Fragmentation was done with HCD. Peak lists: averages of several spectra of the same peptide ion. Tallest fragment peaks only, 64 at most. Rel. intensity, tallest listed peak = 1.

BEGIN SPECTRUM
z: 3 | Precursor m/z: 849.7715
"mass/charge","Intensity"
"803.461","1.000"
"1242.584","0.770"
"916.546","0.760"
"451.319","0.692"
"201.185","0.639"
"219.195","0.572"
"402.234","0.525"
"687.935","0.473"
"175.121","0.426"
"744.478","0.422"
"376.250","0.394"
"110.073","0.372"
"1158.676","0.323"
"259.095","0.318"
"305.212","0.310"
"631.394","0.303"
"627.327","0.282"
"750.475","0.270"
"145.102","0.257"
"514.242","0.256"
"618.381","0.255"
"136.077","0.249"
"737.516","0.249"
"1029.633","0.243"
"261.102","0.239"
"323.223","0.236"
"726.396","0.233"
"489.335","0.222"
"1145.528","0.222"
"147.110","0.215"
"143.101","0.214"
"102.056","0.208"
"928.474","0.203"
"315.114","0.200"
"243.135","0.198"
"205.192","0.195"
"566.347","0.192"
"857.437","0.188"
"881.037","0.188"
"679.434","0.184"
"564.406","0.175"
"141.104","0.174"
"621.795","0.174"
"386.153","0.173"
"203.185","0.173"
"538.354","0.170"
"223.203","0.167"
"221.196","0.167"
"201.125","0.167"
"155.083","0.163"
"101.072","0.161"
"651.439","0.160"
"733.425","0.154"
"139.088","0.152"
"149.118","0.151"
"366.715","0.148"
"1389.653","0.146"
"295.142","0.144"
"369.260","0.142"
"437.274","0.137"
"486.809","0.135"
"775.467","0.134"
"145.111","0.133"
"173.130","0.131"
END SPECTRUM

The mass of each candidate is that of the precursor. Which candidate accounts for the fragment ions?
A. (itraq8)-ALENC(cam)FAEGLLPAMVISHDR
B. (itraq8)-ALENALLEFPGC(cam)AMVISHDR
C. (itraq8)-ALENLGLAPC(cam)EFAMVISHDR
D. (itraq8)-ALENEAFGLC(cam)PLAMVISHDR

B
Matched b and y ions stand at 9 for A, 17 for B, 9 for C and 9 for D.

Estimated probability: 99%
Ions assigned:
* 175.121 = y1 +R
* 514.242 = y4 +SHD
* 627.327 = y5 +I
* 726.396 = y6 +V
* 857.437 = y7 +M
* 928.474 = y8 +A
* 1145.528 = y10 +GC(cam)
* 1242.584 = y11 +P
* 621.795 = y11 2+
* 1389.653 = y12 +F
* 376.250 = b1 +(itraq8)-A
* 489.335 = b2 +L
* 618.381 = b3 +E
* 803.461 = b5 +NA
* 916.546 = b6 +L
* 1029.633 = b7 +L
* 1158.676 = b8 +E
* 775.467 = a5
* 315.114 = int. PGC(cam)
* 386.153 = int. PGC(cam)A
* 102.056 = imm E
* 110.073 = imm H
* 305.212 = whole tag